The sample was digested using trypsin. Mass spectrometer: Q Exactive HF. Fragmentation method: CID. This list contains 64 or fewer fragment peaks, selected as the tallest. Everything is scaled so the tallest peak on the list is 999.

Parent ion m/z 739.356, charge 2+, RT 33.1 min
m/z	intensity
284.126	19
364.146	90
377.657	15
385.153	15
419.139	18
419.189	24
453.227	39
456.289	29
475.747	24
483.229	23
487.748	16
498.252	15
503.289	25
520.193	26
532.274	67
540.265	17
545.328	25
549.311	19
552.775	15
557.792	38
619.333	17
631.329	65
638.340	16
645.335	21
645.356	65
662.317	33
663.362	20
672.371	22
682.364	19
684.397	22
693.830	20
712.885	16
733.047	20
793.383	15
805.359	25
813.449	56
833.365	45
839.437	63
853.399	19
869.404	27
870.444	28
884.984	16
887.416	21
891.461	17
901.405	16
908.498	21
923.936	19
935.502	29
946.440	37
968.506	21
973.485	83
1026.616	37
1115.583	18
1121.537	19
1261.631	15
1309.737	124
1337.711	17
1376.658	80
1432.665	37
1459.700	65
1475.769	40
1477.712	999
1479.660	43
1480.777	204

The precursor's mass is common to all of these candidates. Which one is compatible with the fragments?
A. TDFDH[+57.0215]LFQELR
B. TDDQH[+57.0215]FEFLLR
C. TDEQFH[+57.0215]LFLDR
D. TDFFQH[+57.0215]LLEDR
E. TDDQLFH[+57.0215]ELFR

D.

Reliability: 0.90
Annotation: p (1477.71), b3 (364.15), y10 (1376.66), y4 (532.27), y5 (645.36), y6 (839.44), b6 (833.37), y8++ (557.79), b7 (946.44), a6 (805.36), y3 (419.19), y9 (1261.63)